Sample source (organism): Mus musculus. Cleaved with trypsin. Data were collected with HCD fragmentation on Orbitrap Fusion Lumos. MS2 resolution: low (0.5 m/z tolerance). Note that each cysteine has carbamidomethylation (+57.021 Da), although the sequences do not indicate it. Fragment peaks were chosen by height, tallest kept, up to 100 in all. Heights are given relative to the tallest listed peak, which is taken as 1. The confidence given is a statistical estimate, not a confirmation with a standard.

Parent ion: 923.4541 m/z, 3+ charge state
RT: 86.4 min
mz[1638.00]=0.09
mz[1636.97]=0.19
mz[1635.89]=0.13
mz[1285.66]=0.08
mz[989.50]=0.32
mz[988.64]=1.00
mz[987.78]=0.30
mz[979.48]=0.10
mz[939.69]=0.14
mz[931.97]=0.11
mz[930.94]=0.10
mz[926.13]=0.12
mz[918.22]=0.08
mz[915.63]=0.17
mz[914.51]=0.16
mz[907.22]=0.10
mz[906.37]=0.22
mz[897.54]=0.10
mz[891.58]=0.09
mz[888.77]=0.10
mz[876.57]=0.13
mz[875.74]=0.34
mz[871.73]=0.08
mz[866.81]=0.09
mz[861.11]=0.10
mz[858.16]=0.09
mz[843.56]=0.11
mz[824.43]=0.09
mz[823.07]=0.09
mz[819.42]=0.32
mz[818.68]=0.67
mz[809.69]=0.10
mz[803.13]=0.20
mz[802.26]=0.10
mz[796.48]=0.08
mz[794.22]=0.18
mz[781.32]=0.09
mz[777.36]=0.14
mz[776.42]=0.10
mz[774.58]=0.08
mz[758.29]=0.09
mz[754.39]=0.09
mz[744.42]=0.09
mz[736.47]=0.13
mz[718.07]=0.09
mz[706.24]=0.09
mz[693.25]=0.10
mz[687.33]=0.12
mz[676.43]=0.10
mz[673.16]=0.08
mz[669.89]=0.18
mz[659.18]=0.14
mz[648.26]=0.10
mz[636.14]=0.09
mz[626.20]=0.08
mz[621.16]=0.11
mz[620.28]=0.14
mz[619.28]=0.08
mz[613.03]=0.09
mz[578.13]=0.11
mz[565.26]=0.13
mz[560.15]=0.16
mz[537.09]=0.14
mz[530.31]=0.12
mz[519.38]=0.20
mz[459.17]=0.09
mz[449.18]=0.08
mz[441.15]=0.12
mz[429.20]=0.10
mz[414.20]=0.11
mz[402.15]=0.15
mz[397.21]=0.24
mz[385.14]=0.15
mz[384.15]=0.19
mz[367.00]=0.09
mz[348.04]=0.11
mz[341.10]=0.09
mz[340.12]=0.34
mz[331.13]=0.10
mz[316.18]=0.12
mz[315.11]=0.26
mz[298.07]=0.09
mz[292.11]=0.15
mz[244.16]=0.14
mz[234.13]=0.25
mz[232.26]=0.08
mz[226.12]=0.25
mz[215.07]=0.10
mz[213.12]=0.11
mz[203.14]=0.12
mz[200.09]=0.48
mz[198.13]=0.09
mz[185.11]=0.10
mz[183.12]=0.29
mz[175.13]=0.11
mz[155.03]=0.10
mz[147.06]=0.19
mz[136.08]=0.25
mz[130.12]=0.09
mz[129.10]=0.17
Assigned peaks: y14^2 (818.68) | b2 (200.09) | y15^2 (875.74) | y17^2 (987.78) | b3 (315.11) | y2 (234.13) | imm. Y (136.08) | y3 (397.21) | y1 (147.06) | b4-H2O (384.15) | y11^2 (669.89) | b7 (794.22) | y1-H2O (129.10) | y4 (560.15) | b4 (402.15) | y16^2 (939.69) | b12^2 or y17^3 (659.18) | b5 (565.26) | y14 (1635.89) | b6 (693.25) | y6 (802.26) | b3-NH3 (298.07)
Match: AQDSYQTPQNPSIVPRPSELYYSK (confident)
Modified residues: none
Molecular formula: C123H186N32O41
Calculated mass: 2767.3453 Da
Protein: Serine/threonine-protein kinase SMG1 (Smg1, Q8BKX6)
Species: Mus musculus